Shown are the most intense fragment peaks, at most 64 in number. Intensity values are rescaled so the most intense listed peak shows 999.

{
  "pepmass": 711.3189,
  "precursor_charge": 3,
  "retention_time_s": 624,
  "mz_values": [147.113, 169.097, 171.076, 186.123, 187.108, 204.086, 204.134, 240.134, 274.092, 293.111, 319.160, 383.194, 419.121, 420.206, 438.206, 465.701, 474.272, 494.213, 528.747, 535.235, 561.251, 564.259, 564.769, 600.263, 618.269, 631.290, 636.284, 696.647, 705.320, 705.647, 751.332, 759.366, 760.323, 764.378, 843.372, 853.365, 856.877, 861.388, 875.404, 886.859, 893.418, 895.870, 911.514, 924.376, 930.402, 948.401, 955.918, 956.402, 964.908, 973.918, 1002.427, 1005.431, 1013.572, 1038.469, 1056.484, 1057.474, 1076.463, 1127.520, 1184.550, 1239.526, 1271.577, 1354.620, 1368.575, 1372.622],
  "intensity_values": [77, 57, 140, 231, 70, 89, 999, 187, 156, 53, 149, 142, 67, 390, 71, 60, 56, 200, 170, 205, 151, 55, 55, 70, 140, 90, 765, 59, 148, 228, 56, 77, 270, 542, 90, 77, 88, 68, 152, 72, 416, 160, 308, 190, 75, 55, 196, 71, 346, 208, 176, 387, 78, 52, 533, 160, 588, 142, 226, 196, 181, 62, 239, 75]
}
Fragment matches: 147.113 -> y1+ +K; 204.134 -> y2+ +G; 319.160 -> y3+ +D; 420.206 -> y4+ +T; 535.235 -> y5+ +D; 636.284 -> y6+ +T; 764.378 -> y7+ +K; 893.418 -> y8+ +E; 1056.484 -> y9+ +Y; 528.747 -> y9++; 1127.520 -> y10+ +A; 564.259 -> y10++; 1184.550 -> y11+ +G; 1271.577 -> y12+ +S; 1372.622 -> y13+ +T; 751.332 -> y14++ +E; 924.376 -> y16++ +C[Carbamidomethyl]E[Carbamidomethyl]; 973.918 -> y17++ +V; 1002.427 -> y18++ +G; 186.123 -> b2+ +KG; 631.290 -> b5+ +VC[Carbamidomethyl]E[Carbamidomethyl]; 760.323 -> b6+ +E; 861.388 -> b7+ +T; 948.401 -> b8+ +S; 1005.431 -> b9+ +G; 1076.463 -> b10+ +A; 1239.526 -> b11+ +Y; 1368.575 -> b12+ +E; 856.877 -> b15++ +KTD; 964.908 -> b17++ +TD; 187.108 -> y2-NH3+; 618.269 -> y6-H2O+; 875.404 -> y8-H2O+; 438.206 -> y8-H2O++; 1038.469 -> y9-H2O+; 1354.620 -> y13-H2O+; 169.097 -> b2-NH3+; 843.372 -> b7-H2O+; 930.402 -> b8-H2O+; 465.701 -> b8-H2O++; 494.213 -> b9-H2O++; 955.918 -> b17-H2O++; 956.402 -> b17-NH3++; 705.320 -> precursor-H2O+++; 705.647 -> precursor-NH3+++; 293.111 -> internal-YE
Proposed sequence: KGVC[Carbamidomethyl]E[Carbamidomethyl]ETSGAYEKTDTDGK
Probability: 40%
Not ruled out: K[Carbamidomethyl]GVC[Carbamidomethyl]EETSGAYEKTDTDGK (30%)
Measured neutral mass: 2130.935 Da

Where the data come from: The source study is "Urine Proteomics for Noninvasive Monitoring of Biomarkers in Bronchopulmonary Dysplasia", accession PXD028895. Sample source (organism): Homo sapiens. The sample: material: urine; time: within 72 hours of birth; extract: MStern Blotting tryptic digest. The proteins had been digested by trypsin. Precursors were fragmented using HCD; instrument: Q Exactive.